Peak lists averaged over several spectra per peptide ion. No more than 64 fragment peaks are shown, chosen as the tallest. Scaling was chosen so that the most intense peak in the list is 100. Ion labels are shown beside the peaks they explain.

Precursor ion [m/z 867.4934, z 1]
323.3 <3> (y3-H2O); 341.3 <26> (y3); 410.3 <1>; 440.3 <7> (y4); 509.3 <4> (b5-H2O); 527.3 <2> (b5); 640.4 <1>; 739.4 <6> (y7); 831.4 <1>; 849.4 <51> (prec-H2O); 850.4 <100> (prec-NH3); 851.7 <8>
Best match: QVAEVPPK 99%
Modified residues: none
Protein: Vitellogenin-1 (VTG1, P87498)
Order not shown by the fragments: V2-E4, P6-K8

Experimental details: Source species: Gallus gallus. MS/MS fragmentation: CID. Expect fragment mass errors of up to 0.5 m/z.